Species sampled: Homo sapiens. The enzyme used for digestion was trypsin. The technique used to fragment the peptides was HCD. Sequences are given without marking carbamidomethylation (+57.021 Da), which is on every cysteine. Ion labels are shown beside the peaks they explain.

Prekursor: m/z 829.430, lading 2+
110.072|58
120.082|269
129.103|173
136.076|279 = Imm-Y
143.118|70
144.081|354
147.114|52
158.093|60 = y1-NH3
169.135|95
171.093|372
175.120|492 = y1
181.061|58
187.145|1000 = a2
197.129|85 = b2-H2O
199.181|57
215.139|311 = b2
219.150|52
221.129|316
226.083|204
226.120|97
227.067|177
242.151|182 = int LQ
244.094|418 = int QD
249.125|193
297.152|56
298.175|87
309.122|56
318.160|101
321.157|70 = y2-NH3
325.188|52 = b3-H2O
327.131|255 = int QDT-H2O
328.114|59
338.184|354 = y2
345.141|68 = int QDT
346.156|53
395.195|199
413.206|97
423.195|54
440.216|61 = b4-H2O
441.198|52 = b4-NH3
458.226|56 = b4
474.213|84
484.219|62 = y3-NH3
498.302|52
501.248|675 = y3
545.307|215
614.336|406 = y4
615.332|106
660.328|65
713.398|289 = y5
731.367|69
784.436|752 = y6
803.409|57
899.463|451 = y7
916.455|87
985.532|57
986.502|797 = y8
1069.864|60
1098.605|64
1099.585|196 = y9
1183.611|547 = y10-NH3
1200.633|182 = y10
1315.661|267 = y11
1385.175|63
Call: TLQDTLSN(+0.98)AVIYYR - very strong
Modifications: deamidation on N8
Calculated mass: 1656.8359 Da
Matched intensity: 66%
Organism: Homo sapiens
Neutral mass: 1656.845 Da
Stretches of unproven order: T1-L2